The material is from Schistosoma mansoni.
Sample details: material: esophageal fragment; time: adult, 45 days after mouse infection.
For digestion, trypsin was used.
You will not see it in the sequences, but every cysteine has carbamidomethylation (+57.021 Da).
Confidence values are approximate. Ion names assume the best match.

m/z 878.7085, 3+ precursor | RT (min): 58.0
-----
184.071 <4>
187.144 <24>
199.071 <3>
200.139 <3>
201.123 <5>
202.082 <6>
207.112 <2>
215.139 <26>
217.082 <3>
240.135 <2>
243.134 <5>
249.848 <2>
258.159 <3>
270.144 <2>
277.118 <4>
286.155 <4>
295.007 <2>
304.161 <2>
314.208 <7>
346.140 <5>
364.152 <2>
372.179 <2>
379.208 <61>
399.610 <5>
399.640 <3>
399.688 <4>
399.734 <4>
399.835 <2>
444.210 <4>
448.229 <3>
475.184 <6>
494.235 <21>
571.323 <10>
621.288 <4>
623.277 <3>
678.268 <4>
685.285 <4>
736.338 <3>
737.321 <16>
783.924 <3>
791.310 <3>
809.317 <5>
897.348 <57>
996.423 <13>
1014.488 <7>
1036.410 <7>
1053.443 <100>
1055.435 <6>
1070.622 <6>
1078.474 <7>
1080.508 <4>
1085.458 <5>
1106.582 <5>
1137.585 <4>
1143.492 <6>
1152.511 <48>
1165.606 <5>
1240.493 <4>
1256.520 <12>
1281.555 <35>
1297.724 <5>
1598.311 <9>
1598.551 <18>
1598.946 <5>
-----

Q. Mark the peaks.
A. 379.208 (y3+ +GFR) | 494.235 (y4+ +N[Deamidated]) | 623.277 (y5+ +E) | 737.321 (y6+ +N) | 897.348 (y7+ +C) | 996.423 (y8+ +V) | 1053.443 (y9+ +G) | 1152.511 (y10+ +V) | 1281.555 (y11+ +E) | 217.082 (b2+ +ES) | 364.152 (b3+ +F) | 678.268 (b6+ +EGQ) | 809.317 (b7+ +M) | 1240.493 (b11+) | 1036.410 (y9-NH3+) | 199.071 (b2-H2O+) | 346.140 (b3-H2O+) | 475.184 (b4-H2O+) | 791.310 (b7-H2O+) | 184.071 (int SN-H2O) | 202.082 (int SN) | 215.139 (int IE-CO) | 243.134 (int IE) | 277.118 (int FE) | 444.210 (int ESNI)

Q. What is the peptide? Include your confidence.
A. ESFEGQMTESNIEVGVCNEN[Deamidated]GFR
Match probability: 99%
Also possible: none

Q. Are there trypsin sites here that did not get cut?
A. None present.

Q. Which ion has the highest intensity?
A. That peak, m/z 1053.443, is y9+: the last 9 residues (GVCNENGFR), charge 1+.